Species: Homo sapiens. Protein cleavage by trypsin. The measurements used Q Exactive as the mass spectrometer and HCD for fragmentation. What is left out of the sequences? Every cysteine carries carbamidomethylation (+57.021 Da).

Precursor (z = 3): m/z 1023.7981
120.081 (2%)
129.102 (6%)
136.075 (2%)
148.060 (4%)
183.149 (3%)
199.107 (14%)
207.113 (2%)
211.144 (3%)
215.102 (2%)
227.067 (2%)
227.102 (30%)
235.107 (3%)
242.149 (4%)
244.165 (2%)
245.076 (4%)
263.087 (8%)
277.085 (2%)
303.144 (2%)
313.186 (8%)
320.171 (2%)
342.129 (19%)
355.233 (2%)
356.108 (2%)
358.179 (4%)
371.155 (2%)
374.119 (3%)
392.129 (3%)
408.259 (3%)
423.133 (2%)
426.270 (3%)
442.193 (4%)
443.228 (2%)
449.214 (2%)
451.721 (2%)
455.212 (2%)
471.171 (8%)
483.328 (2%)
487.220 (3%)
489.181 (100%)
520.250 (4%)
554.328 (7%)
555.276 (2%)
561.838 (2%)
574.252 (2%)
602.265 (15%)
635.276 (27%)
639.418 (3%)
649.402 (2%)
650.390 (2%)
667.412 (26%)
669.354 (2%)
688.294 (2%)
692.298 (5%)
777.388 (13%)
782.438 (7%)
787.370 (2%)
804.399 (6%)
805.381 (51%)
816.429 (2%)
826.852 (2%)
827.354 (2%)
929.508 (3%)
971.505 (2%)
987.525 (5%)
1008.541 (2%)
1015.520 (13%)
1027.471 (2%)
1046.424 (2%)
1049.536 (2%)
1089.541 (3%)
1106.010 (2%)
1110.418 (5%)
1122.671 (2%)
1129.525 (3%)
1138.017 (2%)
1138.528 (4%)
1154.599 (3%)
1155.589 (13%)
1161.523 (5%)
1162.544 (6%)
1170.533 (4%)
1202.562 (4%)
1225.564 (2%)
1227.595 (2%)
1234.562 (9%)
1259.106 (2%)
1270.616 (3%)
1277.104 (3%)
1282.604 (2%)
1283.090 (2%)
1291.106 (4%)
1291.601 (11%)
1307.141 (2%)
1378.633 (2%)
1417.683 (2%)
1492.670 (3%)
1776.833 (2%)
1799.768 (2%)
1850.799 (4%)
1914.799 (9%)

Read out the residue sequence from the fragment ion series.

The precursor ion (m/z 1023.7981, charge 3+) has a neutral mass of 3068.372 Da.

In the y series, reading runs from the C-terminus and begins at water plus a proton (19.018):
y1 148.060: +129.042 = E
y2 263.087: +115.027 = D
y3 392.129: +129.042 = E
y4 489.181: +97.052 = P
y5 602.265: +113.084 = L/I
y? 971.505: +369.240 = a gap (residues unknown)
y? 1155.589: +184.084 = a mass that would fit P + S
y? 1270.616: +115.027 = D
y? 1417.683: +147.067 = F
What remains between the final y ion and the whole peptide (MH+)? 1651.70 = a gap (residues unknown)

b ions, from the N-terminus, starting at a proton (1.007):
b2 320.171: +319.164 = a mass that would fit R + Y
b3 449.214: +129.043 = E
b4 520.250: +71.036 = A
b5 635.276: +115.026 = possibly D
b6 692.298: +57.022 = G
b7 805.381: +113.083 = L/I
b9 1015.520: +210.139 = a mass that would fit L/I + P
b10 1162.544: +147.024 = M(+15.99)
b11 1291.601: +129.057 = E
b12 1378.633: +87.032 = S
b13 1492.670: +114.037 = N
b15 1799.768: +307.098 = a mass that would fit C(+57.02) + F
b16 1914.799: +115.031 = D

Joining the ladders at b 1492.670 and y 1417.683: 160.03 = C(+57.02)

What the steps support is [319.164 Da]EA[115.026 Da]GL[210.139 Da]M[Oxidation]ESNCFD[184.084 Da][369.240 Da]LPEDE; they leave the rest open. L is written for L/I.

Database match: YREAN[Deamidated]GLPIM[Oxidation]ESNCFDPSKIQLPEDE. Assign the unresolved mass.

- YR: calculated 319.164, observed 319.164
- N[Deamidated]: calculated 115.027, observed 115.026
- PI: calculated 210.137, observed 210.139
- PS: calculated 184.085, observed 184.084
- KIQ: calculated 369.238, observed 369.240
Calculated mass 3068.374 Da; observed 3068.372 Da.

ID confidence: 0.99
Fragment matches:
* 120.081 = imm. F
* 136.075 = imm. Y
* 148.060 = y1
* 183.149 = internal-LP-CO
* 199.107 = internal-PE-CO
* 211.144 = internal-LP
* 227.102 = internal-PE
* 242.149 = internal-IQ
* 245.076 = y2-H2O
* 263.087 = y2
* 277.085 = internal-M[Oxidation]E
* 303.144 = b2-NH3
* 313.186 = internal-PSK
* 320.171 = b2
* 342.129 = internal-PED
* 355.233 = internal-IQL
* 358.179 = internal-PIM[Oxidation]
* 374.119 = y3-H2O
* 392.129 = y3
* 423.133 = internal-CFD
* 426.270 = internal-PSKI
* 449.214 = b3
* 451.721 = b8^2+
* 455.212 = internal-LPED
* 471.171 = y4-H2O
* 483.328 = internal-KIQL
* 487.220 = internal-PIM[Oxidation]E
* 489.181 = y4
* 520.250 = b4
* 554.328 = internal-PSKIQ
* 574.252 = internal-PIM[Oxidation]ES
* 602.265 = y5
* 635.276 = b5
* 667.412 = internal-PSKIQL
* 688.294 = internal-PIM[Oxidation]ESN
* 692.298 = b6
* 777.388 = a7
* 787.370 = b7-H2O
* 805.381 = b7
* 826.852 = b14^2+
* 827.354 = b14^2+ isotope
* 971.505 = y8
* 987.525 = a9
* 1015.520 = b9
* 1155.589 = y10
* 1161.523 = b20-H2O^2+
* 1162.544 = b10
* 1170.533 = b20^2+
* 1225.564 = b21-H2O^2+
* 1227.595 = b11-CH4SO
* 1234.562 = b21^2+
* 1270.616 = y11
* 1291.106 = b22^2+
* 1291.601 = b11
* 1378.633 = b12
* 1417.683 = y12
* 1492.670 = b13
* 1799.768 = b15
* 1850.799 = b16-CH4SO
* 1914.799 = b16